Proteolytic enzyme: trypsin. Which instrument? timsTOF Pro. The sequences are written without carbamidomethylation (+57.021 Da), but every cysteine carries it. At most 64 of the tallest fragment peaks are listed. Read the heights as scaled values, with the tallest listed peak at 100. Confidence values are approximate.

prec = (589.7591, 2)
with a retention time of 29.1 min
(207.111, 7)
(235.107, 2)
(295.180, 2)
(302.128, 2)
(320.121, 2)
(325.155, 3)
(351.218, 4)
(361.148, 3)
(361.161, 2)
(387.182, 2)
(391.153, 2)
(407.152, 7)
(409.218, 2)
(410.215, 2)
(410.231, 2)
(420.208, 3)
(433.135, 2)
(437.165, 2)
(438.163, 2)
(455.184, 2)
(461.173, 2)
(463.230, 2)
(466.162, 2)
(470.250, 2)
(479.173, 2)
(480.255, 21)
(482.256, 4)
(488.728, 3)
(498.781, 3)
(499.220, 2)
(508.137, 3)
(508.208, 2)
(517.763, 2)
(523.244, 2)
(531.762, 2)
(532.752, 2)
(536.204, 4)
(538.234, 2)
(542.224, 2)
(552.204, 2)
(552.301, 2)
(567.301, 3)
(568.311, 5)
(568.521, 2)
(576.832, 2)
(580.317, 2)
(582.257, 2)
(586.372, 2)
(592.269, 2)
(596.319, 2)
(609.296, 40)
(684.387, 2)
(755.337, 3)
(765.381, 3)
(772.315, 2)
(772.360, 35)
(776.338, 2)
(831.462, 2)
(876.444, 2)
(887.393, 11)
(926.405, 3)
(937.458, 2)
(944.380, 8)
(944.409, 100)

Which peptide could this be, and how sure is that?
SFGDYEAYAR
Confidence: 99%

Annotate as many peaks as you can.
944.409 = y8+, 609.296 = y5+, 772.360 = y6+, 480.255 = y4+, 887.393 = y7+, 407.152 = b4+, 207.111 = a2+, 926.405 = y8-H2O+, 755.337 = y6-NH3+, 235.107 = b2+, 409.218 = y3+, 320.121 = FGD internal, 552.204 = b5-H2O+, 479.173 = DYEA internal, 592.269 = y5-NH3+, 463.230 = y4-NH3+

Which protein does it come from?
TonB-dependent receptor (CCNA_01042, A0A0H3C705), residues 736 to 745.

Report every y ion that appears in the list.
y3, y4, y5, y6, y7 and y8.

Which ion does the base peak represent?
m/z 944.409 is assigned as y8+, that is, the last 8 residues (GDYEAYAR), charge 1+.